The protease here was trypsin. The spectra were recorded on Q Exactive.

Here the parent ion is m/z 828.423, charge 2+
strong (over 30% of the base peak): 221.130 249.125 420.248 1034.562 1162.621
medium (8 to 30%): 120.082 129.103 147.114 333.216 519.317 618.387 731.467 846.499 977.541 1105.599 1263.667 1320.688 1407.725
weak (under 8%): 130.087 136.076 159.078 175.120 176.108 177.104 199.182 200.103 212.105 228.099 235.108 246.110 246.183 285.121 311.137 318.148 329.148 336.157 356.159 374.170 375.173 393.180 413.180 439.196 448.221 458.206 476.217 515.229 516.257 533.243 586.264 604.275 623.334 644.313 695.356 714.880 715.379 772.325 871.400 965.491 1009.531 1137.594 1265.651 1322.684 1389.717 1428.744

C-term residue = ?
Lysine, symbol K.

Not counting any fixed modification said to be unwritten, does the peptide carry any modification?
Modifications to report: none.

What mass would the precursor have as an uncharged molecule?
Result 1654.831 Da; calc: (m/z − 1.00728) × 2.

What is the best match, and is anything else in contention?
TFSGTGAGMDIVVSSVK - high, 99%

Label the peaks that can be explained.
120.082 [imm. F], 129.103 [y1-H2O], 130.087 [y1-NH3], 147.114 [y1], 159.078 [GT internal], 221.130 [a2], 228.099 [SGT-H2O internal], 235.108 [FS internal], 246.110 [SGT internal], 246.183 [y2], 249.125 [b2], 318.148 [b3-H2O], 333.216 [y3], 336.157 [b3], 375.173 [b4-H2O], 393.180 [b4], 420.248 [y4], 476.217 [b5-H2O], 519.317 [y5], 533.243 [b6-H2O], 604.275 [b7-H2O], 618.387 [y6], 623.334 [y13-H2O 2+], 695.356 [y15-H2O 2+], 731.467 [y7], 846.499 [y8], 977.541 [y9], 1034.562 [y10], 1105.599 [y11], 1162.621 [y12], 1263.667 [y13], 1320.688 [y14], 1389.717 [y15-H2O], 1407.725 [y15]

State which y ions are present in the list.
y1, y2, y3, y4, y5, y6, y7, y8, y9, y10, y11, y12, y13, y14 and y15.